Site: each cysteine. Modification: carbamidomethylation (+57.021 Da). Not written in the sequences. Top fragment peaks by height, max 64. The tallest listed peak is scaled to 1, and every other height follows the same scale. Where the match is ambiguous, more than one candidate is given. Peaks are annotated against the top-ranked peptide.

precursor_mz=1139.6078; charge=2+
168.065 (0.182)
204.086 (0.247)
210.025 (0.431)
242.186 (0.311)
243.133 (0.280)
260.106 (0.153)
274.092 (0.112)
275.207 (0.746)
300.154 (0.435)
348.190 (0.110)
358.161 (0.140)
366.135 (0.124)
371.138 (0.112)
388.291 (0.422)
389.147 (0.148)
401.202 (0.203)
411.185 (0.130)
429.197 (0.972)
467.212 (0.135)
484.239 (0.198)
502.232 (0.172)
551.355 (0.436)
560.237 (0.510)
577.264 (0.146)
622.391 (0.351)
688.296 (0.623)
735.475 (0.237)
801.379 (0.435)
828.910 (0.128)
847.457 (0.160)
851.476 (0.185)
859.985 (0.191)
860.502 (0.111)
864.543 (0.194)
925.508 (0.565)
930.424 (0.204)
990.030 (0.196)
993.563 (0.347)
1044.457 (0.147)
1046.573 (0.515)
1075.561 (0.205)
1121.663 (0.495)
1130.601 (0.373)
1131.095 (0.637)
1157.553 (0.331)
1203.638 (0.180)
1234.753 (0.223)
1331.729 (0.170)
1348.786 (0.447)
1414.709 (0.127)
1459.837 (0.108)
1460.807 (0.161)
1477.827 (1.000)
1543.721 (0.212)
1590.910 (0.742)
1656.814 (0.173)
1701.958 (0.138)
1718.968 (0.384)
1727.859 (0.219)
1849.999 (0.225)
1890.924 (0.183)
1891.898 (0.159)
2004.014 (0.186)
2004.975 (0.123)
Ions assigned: 242.186 -> int(LK); 243.133 -> int(LE); 260.106 -> int(MQ); 275.207 -> y2; 300.154 -> b3; 348.190 -> int(LAY); 358.161 -> int(DLE); 371.138 -> int(EMQ-H2O); 388.291 -> y3; 389.147 -> int(EMQ); 401.202 -> a4; 411.185 -> b4-H2O; 429.197 -> b4; 502.232 -> int(LEMQ); 551.355 -> y4; 560.237 -> b5; 622.391 -> y5; 688.296 -> b6; 735.475 -> y6; 801.379 -> b7; 828.910 -> b14++; 851.476 -> y14-NH3++; 859.985 -> y14++; 925.508 -> y15++; 930.424 -> b8; 990.030 -> y16++; 993.563 -> y8; 1044.457 -> b9; 1046.573 -> y17++; 1121.663 -> y9; 1130.601 -> precursor-H2O++; 1131.095 -> precursor-NH3++; 1157.553 -> b10; 1234.753 -> y10; 1348.786 -> y11; 1460.807 -> y12-NH3; 1477.827 -> y12; 1543.721 -> b13; 1590.910 -> y13; 1656.814 -> b14; 1701.958 -> y14-NH3; 1718.968 -> y14; 1727.859 -> b15; 1849.999 -> y15; 1890.924 -> b16; 2004.014 -> b17
Interpretation: ADLEMQIENLKEELAYLKK
Match confidence: 99%
Molecular formula: C101H168N24O33S
Protein: Keratin, type I cytoskeletal 17 (KRT17, Q04695)
Precursor neutral mass: 2277.201 Da
Order not fixed by the main ion series: A1-D2

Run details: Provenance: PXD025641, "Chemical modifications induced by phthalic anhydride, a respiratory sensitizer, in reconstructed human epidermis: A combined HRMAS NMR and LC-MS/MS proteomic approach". Biological source: Homo sapiens. The sample: material: reconstructed human epidermis. For digestion, trypsin was used. Mass spectrometer: Q Exactive HF.